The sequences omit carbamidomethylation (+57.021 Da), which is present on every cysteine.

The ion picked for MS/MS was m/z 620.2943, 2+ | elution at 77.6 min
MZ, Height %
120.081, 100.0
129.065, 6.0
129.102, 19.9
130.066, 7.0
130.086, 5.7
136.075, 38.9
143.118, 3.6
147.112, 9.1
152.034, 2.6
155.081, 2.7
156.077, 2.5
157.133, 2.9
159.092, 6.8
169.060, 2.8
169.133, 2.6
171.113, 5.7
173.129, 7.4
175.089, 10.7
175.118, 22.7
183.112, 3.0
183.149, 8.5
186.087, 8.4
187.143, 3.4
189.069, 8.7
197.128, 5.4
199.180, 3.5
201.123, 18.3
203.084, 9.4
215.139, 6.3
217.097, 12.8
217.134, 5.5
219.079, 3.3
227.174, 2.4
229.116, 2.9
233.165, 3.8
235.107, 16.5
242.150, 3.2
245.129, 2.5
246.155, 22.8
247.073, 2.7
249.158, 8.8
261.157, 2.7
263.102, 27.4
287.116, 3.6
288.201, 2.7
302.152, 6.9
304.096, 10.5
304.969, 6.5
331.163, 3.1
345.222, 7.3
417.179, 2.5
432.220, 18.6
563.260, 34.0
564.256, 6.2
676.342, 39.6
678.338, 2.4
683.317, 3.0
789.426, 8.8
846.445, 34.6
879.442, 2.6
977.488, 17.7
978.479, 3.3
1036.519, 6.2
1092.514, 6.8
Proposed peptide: FN(+0.98)MGLLMGEAR
Est. probability: 0.99
Other candidates: none found
Mass error: -3.8 ppm
Matched intensity: 59%
Cleavages seen: 9 of 10
Measured neutral mass: 1238.574 Da
Order not shown by the fragments: G8-E9
Fragment matches:
* 120.081 = Imm-F
* 143.118 = int GL-CO
* 171.113 = int GL
* 175.118 = y1+
* 189.069 = int MG
* 199.180 = int LL-CO
* 219.079 = int N(+0.98)M-CO
* 227.174 = int LL
* 235.107 = a2+
* 245.129 = int LM
* 246.155 = y2+
* 247.073 = int N(+0.98)M
* 263.102 = b2+
* 302.152 = int MGL
* 304.096 = int N(+0.98)MG
* 417.179 = int N(+0.98)MGL
* 432.220 = y4+
* 563.260 = y5+
* 676.342 = y6+
* 789.426 = y7+
* 846.445 = y8+
* 977.488 = y9+
* 1092.514 = y10+

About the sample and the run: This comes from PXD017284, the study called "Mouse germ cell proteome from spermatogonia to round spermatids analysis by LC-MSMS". Source species: Mus musculus. Proteomic profiling of mouse male germ cells isolated at nine sub-stages of spermatogenesis, from spermatogonia through meiosis to round spermatids. Each sample's peptides were split into five high-pH fractions and each fraction was analysed three times. Conditions of this sample: material: male germ cells; fraction: fraction 3. The protein sample was treated with trypsin for digestion. These are HCD spectra acquired on Q Exactive HF.